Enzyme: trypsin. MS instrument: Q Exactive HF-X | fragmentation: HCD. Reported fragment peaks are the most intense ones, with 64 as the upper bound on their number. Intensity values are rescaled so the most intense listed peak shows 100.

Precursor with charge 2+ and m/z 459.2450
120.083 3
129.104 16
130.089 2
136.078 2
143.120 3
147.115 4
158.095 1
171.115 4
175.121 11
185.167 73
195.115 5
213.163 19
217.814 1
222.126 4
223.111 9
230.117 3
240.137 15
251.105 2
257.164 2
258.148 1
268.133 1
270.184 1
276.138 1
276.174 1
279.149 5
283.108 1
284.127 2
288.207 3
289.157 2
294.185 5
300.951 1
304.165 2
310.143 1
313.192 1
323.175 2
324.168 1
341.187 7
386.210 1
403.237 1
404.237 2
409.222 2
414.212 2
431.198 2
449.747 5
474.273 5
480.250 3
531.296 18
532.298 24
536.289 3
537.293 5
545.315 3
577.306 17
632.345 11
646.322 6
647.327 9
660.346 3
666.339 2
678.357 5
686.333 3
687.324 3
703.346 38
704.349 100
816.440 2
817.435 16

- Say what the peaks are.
  * 147.115 = y1
* 294.185 = y2
* 480.250 = y4
* 577.306 = y5
* 289.157 = y5^2+
* 678.357 = y6
* 240.137 = b2
* 341.187 = b3
* 129.104 = y1-18
* 130.089 = y1-17
* 276.174 = y2-18
* 660.346 = y6-18
* 222.126 = b2-18
* 223.111 = b2-17
* 323.175 = b3-18
* 313.192 = a3
* 120.083 = Imm-F

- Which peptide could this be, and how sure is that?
  [-17.0265]-QKTPGEFK (prob. 99%)
Another precursor seems to contribute: VLGNGAVER (2+, m/z 457.76): y1 175.121, b2 213.163, b3 270.184, y2 304.165, y3 403.237, y4 474.273, y5 531.296